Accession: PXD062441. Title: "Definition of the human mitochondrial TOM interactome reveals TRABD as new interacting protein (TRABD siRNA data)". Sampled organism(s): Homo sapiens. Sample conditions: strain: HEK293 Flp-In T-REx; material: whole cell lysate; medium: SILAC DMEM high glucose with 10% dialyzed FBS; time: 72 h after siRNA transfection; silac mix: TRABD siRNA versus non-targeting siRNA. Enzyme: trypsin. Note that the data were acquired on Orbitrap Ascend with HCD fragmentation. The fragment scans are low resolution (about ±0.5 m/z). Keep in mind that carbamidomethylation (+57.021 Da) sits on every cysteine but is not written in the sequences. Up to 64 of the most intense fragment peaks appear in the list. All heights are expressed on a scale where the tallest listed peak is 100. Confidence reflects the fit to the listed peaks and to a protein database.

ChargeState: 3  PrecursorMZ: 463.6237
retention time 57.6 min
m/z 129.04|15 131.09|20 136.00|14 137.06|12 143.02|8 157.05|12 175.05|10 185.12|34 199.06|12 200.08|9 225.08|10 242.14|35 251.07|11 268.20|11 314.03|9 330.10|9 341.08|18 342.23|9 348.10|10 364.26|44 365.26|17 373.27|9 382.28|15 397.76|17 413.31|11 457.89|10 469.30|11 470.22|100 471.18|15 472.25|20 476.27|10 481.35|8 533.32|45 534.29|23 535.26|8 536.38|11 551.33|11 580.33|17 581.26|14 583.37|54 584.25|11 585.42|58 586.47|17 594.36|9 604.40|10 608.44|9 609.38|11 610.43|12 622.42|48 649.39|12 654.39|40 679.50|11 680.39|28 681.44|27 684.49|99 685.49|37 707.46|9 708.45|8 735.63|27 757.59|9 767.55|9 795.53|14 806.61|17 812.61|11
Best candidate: K(+8)LSTIALALGVER(+10)
Estimated probability: 99%
Not ruled out: nothing close
Calculated monoisotopic mass: 1387.8518 Da; Intensity explained: 29%; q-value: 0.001; Precursor neutral mass: 1387.849 Da; Order not shown by the fragments: K1-T4, V11-E12
Ion assignments: 185.12 y1, 413.31 y3, 470.22 y4, 471.18 y4 13C, 476.27 y9²⁺, 551.33 b5, 583.37 y5, 584.25 y5 13C, 604.40 b6-H2O, 622.42 b6, 654.39 y6, 767.55 y7, 806.61 b8